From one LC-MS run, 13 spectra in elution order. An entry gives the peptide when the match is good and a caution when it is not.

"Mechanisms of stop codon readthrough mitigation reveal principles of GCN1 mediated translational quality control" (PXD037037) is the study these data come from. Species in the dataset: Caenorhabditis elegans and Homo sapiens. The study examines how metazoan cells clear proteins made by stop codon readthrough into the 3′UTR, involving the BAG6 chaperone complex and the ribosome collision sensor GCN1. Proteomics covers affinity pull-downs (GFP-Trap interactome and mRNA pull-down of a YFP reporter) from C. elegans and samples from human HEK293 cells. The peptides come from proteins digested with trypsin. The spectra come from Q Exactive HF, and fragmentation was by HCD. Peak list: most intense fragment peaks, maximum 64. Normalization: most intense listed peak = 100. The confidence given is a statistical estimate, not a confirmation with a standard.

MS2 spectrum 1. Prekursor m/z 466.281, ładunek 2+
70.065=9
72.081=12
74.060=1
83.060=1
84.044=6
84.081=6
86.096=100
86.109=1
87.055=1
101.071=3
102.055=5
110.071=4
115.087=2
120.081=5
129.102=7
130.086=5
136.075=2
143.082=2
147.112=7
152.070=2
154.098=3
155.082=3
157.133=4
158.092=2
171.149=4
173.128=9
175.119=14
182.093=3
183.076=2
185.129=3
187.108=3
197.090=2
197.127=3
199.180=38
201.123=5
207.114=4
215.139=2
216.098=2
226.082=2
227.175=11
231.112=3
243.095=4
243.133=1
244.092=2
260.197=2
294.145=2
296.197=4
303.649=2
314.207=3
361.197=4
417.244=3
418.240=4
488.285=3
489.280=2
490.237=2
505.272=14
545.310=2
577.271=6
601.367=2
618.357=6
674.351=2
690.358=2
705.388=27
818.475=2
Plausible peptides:
1) LLSISGK[Carboxymethyl]R - 75%
Interpreted peaks: imm(L/I) (86.096), y1-NH3 (158.092), int. LS-CO (173.128), y1 (175.119), a2 (199.180), int. LS (201.123), b2 (227.175), b3-H2O (296.197), b3 (314.207), y3 (418.240), y4 (505.272), y5 (618.357), y6 (705.388), y7 (818.475)

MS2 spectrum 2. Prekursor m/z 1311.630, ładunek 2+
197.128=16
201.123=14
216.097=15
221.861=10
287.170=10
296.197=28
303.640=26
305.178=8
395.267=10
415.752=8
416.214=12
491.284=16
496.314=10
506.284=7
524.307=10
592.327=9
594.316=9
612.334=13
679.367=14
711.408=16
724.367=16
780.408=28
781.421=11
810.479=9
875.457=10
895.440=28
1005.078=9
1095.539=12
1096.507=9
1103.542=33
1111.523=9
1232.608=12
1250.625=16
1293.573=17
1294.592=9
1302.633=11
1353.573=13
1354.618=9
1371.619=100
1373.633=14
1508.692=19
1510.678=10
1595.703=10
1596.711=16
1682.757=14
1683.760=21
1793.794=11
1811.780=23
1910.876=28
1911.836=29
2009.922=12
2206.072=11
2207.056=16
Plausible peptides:
1) LSSQPVVVESSHPYTDDTSTSGTVK via the M+1 peak - 99%
Calculated monoisotopic mass: 2620.2504 Da
Residues whose order the peaks leave open: L1-S2, S3-Q4, P5-V6, P13-Y14, T15-D16, S21-K25
Interpreted peaks: int. PV (197.128), b2 (201.123), int. SQ (216.097), int. PVV (296.197), int. PVVV (395.267), b4 (416.214), y5 (491.284), int. PVVVE (524.307), y6 (592.327), b6-H2O (594.316), b6 (612.334), y7 (679.367), b7 (711.408), y8 (780.408), b8 (810.479), y9 (895.440), y21++ (1103.542), y11 (1111.523), b12-H2O (1232.608), b12 (1250.625), precursor-NH3++ (1302.633), y13-NH3 (1354.618), y13 (1371.619), y14 (1508.692), y15 (1595.703), y15 iso1 (1596.711), y16 (1682.757), y16 iso1 (1683.760), y17-H2O (1793.794), y17 (1811.780), y18 (1910.876), y19 (2009.922), y21 (2206.072)

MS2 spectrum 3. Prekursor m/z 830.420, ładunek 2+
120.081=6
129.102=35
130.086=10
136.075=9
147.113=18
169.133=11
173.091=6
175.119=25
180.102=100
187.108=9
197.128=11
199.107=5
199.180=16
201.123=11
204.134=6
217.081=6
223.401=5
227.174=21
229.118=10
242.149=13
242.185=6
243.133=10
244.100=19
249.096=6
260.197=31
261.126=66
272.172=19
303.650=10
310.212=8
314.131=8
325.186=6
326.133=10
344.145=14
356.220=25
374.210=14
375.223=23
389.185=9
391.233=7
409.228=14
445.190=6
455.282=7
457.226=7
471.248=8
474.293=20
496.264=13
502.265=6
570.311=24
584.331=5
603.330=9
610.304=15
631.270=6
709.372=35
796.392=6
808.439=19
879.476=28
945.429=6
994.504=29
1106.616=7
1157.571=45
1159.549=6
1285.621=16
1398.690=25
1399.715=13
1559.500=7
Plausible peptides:
1) LM[Oxidation]LQYDAVVNSPHR via the M+1 peak - 99%
Calculated monoisotopic mass: 1657.8246 Da
Residues whose order the peaks leave open: L1-M2, P12-H13
Interpreted peaks: imm(Y) (136.075), y1 (175.119), b2-CH4SO (197.128), b2 (261.126), b3-CH4SO (310.212), b3 (374.210), int. M[Oxidation]LQ (389.185), y3 (409.228), y4 (496.264), b4 (502.265), y5 (610.304), y6 (709.372), y7 (808.439), y8 (879.476), y9 (994.504), y10 (1157.571), y11 (1285.621)

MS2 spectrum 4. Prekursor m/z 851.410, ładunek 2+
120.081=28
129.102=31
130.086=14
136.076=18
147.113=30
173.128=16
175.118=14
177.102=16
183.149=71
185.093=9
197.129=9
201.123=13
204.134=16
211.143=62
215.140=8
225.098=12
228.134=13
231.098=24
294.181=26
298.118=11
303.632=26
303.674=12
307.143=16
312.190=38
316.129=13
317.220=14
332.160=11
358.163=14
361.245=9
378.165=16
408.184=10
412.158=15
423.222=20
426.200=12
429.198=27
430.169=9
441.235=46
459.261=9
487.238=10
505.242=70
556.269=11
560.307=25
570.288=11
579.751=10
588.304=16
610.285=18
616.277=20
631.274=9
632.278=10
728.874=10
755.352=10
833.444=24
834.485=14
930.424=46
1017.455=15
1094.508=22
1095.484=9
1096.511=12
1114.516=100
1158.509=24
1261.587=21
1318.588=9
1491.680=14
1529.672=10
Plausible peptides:
1) PLTEFPSPAEQPTC[Carbamidomethyl]K - 99%
Calculated monoisotopic mass: 1700.8080 Da
Residues whose order the peaks leave open: P1-L2, P8-Q11
Interpreted peaks: imm(F) (120.081), y1-H2O (129.102), y1-NH3 (130.086), y1 (147.113), a2 (183.149), int. PS (185.093), int. LT-H2O (197.129), b2 (211.143), int. LT (215.140), int. TE (231.098), b3-H2O (294.181), y2 (307.143), b3 (312.190), int. FPS (332.160), int. TEF (378.165), y3 (408.184), b4-H2O (423.222), int. PAEQ (426.200), b4 (441.235), y4-H2O (487.238), y4 (505.242), a5 (560.307), b5-H2O (570.288), b5 (588.304), int. PSPAEQ (610.285), y5-NH3 (616.277), y8 (930.424), y9 (1017.455), y10-H2O (1096.511), y10 (1114.516), y11 (1261.587), y13 (1491.680)

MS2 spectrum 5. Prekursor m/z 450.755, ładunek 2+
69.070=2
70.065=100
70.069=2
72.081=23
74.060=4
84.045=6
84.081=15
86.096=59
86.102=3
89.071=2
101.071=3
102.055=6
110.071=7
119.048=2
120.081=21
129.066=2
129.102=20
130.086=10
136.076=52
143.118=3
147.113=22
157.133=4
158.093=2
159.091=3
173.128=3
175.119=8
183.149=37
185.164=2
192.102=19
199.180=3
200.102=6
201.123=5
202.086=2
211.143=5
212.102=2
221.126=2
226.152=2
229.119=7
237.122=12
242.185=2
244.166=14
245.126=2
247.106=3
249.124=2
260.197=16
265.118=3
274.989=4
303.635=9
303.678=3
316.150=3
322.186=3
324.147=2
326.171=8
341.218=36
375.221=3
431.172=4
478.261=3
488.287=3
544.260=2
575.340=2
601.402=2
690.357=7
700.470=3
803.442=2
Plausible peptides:
1) PIDLSDLK - 75%
Interpreted peaks: imm(P) (70.065), imm(K-NH3) (84.081), imm(L/I) (86.096), y1-H2O (129.102), y1-NH3 (130.086), y1 (147.113), int. LS-CO (173.128), a2 (183.149), int. LS (201.123), b2 (211.143), int. ID (229.119), y2-H2O (242.185), y2 (260.197), int. DLS (316.150), b3 (326.171), y3 (375.221), int. DLSD (431.172), y5 (575.340), y6 (690.357), y7 (803.442)

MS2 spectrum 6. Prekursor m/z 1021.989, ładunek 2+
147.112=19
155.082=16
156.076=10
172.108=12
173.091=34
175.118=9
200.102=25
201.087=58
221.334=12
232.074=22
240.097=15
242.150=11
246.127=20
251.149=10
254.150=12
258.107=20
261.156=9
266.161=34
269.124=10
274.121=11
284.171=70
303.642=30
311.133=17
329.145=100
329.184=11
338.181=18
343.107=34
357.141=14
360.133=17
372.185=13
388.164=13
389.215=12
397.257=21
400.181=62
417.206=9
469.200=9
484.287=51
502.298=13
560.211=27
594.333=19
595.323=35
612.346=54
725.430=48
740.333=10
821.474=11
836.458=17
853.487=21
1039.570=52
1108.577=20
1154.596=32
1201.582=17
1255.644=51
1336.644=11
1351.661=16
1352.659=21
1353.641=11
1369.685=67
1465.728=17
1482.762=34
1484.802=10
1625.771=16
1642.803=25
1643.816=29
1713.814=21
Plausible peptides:
1) AEQAC[Carbamidomethyl]LNTDWQIQSLHK via the M+1 peak - 99%
Calculated monoisotopic mass: 2040.9687 Da
Residues whose order the peaks leave open: A1-E2
Interpreted peaks: y1 (147.112), int. QA-CO (172.108), a2 (173.091), int. QA (200.102), b2 (201.087), int. AC[Carbamidomethyl] (232.074), int. EQ-H2O (240.097), int. QI (242.150), int. C[Carbamidomethyl]L-CO (246.127), int. LH (251.149), int. EQ (258.107), y2-H2O (266.161), int. C[Carbamidomethyl]L (274.121), y2 (284.171), b3-H2O (311.133), b3 (329.145), int. LNT (329.184), int. SLH (338.181), int. QAC[Carbamidomethyl] (360.133), a4 (372.185), int. C[Carbamidomethyl]LN (388.164), y3 (397.257), b4 (400.181), y4 (484.287), b5 (560.211), y5-H2O (594.333), y5-NH3 (595.323), y5 (612.346), y6 (725.430), y7-NH3 (836.458), y7 (853.487), y8 (1039.570), y9 (1154.596), y10 (1255.644), y11-H2O (1351.661), y11-NH3 (1352.659), y11 (1369.685), y12-NH3 (1465.728), y12 (1482.762), y13-NH3 (1625.771), y13 (1642.803), y13 iso1 (1643.816)

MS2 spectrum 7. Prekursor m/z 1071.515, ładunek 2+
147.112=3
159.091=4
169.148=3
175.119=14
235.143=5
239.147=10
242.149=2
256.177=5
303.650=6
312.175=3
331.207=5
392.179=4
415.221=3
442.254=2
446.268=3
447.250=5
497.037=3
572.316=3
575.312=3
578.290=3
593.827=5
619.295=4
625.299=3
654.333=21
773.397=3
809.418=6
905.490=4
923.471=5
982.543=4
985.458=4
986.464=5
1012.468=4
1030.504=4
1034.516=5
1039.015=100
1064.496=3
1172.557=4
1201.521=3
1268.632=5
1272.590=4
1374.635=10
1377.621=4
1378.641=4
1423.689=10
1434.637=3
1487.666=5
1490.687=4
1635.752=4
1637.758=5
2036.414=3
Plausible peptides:
1) VRWPDFNQEAYVGGTM[Oxidation]VR via the M+1 peak - 80%
Interpreted peaks: imm(W) (159.091), y1 (175.119), b2-NH3 (239.147), b2 (256.177), b3 (442.254), y6-CH4SO (572.316), y6-NH3 (619.295), b5 (654.333), y17-H2O++ (1012.468), precursor-CH4SO++ (1039.015), b9 (1172.557), y13-CH4SO (1423.689), y13 (1487.666)

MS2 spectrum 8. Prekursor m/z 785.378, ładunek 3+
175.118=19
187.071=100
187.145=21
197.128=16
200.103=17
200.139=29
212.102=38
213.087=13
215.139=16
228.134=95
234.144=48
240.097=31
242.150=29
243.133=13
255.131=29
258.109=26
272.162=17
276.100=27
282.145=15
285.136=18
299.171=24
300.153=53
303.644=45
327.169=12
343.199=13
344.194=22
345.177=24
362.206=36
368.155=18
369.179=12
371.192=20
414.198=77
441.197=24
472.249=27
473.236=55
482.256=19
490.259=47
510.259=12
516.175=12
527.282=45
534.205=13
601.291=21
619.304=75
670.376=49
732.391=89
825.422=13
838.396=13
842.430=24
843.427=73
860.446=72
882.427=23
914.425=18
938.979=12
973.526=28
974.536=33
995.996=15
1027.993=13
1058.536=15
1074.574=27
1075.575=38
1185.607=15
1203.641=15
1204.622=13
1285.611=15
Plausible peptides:
1) DALNLAQM[Oxidation]QEQTLQLEQQSK, carrying a sodium ion in place of a proton (+21.982 Da) at an undetermined site - 90%
Interpreted peaks: b2 (187.071), int. TL-CO (187.145), int. TL-H2O (197.128), int. AQ (200.103), int. LN-CO (200.139), int. TL (215.139), int. LN (228.134), y2 (234.144), int. EQ-H2O (240.097), int. LQ (242.150), int. LE (243.133), int. EQ (258.109), a3 (272.162), int. QM[Oxidation] (276.100), b3-H2O (282.145), int. ALN (299.171), b3 (300.153), int. QTL (343.199), y3-H2O (344.194), y3-NH3 (345.177), y3 (362.206), int. QLE (371.192), b4 (414.198), y4-H2O (472.249), y4-NH3 (473.236), y4 (490.259), b5-NH3 (510.259), b5 (527.282), y5-H2O (601.291), y5 (619.304), y6 (732.391), y7-H2O (842.430), y7-NH3 (843.427), y7 (860.446), y15-CH4SO++ (882.427), y15++ (914.425), y8 (973.526), y8 iso1 (974.536), y17-CH4SO++ (995.996), y17++ (1027.993), y9 (1074.574), y10-NH3 (1185.607)

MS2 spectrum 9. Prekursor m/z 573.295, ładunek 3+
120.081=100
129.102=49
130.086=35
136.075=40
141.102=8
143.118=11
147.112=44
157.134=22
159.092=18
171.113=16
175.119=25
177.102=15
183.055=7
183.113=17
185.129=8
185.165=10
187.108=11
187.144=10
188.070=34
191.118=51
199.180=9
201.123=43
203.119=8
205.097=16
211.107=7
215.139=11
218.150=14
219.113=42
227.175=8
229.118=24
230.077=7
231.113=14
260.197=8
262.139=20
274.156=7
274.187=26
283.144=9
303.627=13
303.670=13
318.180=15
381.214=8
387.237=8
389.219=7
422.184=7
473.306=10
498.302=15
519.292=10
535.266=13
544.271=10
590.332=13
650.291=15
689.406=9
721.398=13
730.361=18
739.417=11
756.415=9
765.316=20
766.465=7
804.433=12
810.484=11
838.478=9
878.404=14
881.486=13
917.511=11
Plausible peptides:
1) RVEIPGSVLDDLC[Carbamidomethyl]SR via the M+2 peak - 99%
Calculated monoisotopic mass: 1714.8672 Da
Residues whose order the peaks leave open: R1-I4, P5-S7, C13-S14
Interpreted peaks: b2-NH3++ (120.081), y1 (175.119), b6-NH3++ (318.180), y3 (422.184), b4 (498.302), y4 (535.266), y5 (650.291), b7-H2O (721.398), b7 (739.417), y6 (765.316), a8 (810.484), b8 (838.478), y7 (878.404)

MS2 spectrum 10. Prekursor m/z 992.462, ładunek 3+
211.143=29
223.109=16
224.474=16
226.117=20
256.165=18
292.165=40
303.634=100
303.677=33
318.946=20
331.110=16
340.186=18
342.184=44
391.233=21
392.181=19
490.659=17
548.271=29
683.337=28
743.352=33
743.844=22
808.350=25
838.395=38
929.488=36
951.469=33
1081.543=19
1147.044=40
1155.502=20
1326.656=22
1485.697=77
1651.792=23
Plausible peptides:
1) YKVEYPIMYSTDPENGHIFN[Deamidated]C[Carbamidomethyl]IQR - 50%
2) YKVEYPIMYSTDPENGHIFNC[Carbamidomethyl]IQ[Deamidated]R - 35%
The peaks do not settle the modification site.
Interpreted peaks (first sequence): b2 (292.165), int. PIM (342.184), b3 (391.233), int. VEY (392.181), b5 (683.337), y12++ (743.352), y6 (838.395), y7 (951.469), y19++ (1147.044), y12 (1485.697)

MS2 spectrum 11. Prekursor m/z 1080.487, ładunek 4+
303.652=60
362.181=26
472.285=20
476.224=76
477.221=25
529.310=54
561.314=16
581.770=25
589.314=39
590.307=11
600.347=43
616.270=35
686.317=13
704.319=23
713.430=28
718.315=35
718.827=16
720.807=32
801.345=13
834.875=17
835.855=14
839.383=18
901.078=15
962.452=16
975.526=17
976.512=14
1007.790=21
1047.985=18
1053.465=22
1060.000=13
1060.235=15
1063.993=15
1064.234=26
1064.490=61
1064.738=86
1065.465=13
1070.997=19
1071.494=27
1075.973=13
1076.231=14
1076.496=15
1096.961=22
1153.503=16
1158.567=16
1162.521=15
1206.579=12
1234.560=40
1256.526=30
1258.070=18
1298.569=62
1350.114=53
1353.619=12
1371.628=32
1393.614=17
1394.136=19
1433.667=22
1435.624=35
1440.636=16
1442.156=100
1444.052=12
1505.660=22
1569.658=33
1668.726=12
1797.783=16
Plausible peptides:
1) RSAAEM[Oxidation]YGSVTEHPSPSPLLSSSFDLDYDFQRDYYDR via the M+1 peak - 90%
Calculated monoisotopic mass: 4316.9233 Da
Residues whose order the peaks leave open: R1-E12, P16-S17, P18-L20, S21-D25, L26-D27, Y28-D29, F30-D33, Y34-R37
Interpreted peaks: y8++ (581.770), y4 (616.270), b13++ (718.315), y10++ (720.807), b15-H2O++ (801.345), y12++ (834.875), b20++ (1063.993), precursor-CH4SO++++ (1064.234), precursor-CH4SO++++ iso1 (1064.490), precursor-CH4SO++++ iso2 (1064.738), precursor-NH3++++ (1075.973), precursor-NH3++++ iso1 (1076.231), y8 (1162.521), b12-CH4SO (1234.560), y20++ (1258.070), b12 (1298.569), y22++ (1350.114), b13-CH4SO (1371.628), y23++ (1393.614), y24-NH3++ (1433.667), b13 (1435.624), y10 (1440.636), y24++ (1442.156), y12 (1668.726)

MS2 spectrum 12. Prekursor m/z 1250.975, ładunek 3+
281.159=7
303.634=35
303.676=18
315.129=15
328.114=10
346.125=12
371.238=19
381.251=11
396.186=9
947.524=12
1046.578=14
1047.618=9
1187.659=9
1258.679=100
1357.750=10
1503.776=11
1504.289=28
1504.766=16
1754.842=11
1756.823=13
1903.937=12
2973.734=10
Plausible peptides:
1) VLSEEGQPLAVQISAHWSSATEAVPDVYQVSVPVR via the M+2 peak - 55%
Interpreted peaks: int. EGQ (315.129), int. SEE-H2O (328.114), int. SEE (346.125), y3 (371.238), y8 (947.524), y11 (1258.679), y12 (1357.750), y28++ (1503.776), y28++ iso1 (1504.289)

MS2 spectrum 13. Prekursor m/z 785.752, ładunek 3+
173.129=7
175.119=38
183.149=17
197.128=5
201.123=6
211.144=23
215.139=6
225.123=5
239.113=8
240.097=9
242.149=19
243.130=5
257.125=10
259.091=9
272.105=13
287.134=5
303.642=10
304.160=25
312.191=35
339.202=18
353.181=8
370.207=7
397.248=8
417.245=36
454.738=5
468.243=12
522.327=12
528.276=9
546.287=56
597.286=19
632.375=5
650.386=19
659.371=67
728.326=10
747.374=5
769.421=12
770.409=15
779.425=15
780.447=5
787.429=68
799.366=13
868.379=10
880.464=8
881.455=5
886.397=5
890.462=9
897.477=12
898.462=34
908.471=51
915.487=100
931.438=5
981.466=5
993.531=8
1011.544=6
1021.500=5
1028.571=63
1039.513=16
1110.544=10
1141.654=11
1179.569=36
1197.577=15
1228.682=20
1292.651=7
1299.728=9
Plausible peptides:
1) PLTPLQEEM[Oxidation]ASLLQQIEIER via the M+1 peak - 90%
Calculated monoisotopic mass: 2353.2199 Da
Residues whose order the peaks leave open: P1-L2, P4-L5
Interpreted peaks: int. SL-CO (173.129), y1 (175.119), a2 (183.149), int. LT-H2O (197.128), int. SL (201.123), b2 (211.144), int. LT (215.139), int. LQ (242.149), int. QQ (257.125), int. EE (259.091), y2-NH3 (287.134), y2 (304.160), b3 (312.191), int. PLQ (339.202), int. LQQ (370.207), y3 (417.245), int. PLQE (468.243), b5 (522.327), y4-H2O (528.276), y4 (546.287), int. PLQEE (597.286), b6-H2O (632.375), b6 (650.386), y5 (659.371), y6-H2O (769.421), y6-NH3 (770.409), b7 (779.425), y6 (787.429), b8-H2O (890.462), y7-H2O (897.477), y7-NH3 (898.462), b8 (908.471), y7 (915.487), y8-NH3 (1011.544), y8 (1028.571), y9 (1141.654), y10 (1228.682), y11 (1299.728)